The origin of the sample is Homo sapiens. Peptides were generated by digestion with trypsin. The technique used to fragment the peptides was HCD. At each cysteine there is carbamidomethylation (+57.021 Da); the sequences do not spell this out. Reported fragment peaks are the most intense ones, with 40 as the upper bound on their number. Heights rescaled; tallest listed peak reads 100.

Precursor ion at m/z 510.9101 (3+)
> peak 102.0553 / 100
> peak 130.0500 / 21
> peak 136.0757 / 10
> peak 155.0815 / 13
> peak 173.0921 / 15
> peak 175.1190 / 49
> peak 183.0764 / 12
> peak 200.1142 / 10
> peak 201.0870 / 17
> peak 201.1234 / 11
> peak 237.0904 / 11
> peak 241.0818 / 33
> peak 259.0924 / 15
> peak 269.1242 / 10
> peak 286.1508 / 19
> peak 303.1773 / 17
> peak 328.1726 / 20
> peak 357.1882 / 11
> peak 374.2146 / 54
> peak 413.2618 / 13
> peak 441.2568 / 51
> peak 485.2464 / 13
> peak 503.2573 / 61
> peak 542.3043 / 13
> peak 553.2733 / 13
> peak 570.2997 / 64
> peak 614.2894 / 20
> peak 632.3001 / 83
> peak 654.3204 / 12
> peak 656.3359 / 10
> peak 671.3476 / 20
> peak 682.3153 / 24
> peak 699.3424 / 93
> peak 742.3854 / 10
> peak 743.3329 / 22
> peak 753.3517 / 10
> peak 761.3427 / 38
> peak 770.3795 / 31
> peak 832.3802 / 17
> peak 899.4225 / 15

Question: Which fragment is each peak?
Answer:
immonium E 102.0553
internal EA-CO 173.0921
y1+ 175.1190
internal EA-H2O 183.0764
b1+ 200.1142
internal EA 201.0870
internal EE-H2O 241.0818
internal EE 259.0924
y2-NH3+ 286.1508
y2+ 303.1773
b2+ 328.1726
y3-NH3+ 357.1882
y3+ 374.2146
a3+ 413.2618
b3+ 441.2568
y4-H2O+ 485.2464
y4+ 503.2573
a4+ 542.3043
b4-NH3+ 553.2733
b4+ 570.2997
y5-H2O+ 614.2894
y5+ 632.3001
a5+ 671.3476
b5-NH3+ 682.3153
b5+ 699.3424
a6+ 742.3854
y6-H2O+ 743.3329
b6-NH3+ 753.3517
y6+ 761.3427
b6+ 770.3795
y7+ 832.3802
b7+ 899.4225

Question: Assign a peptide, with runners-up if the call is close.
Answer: [Carbamyl]-RQLEEAEEEAQR (almost certain)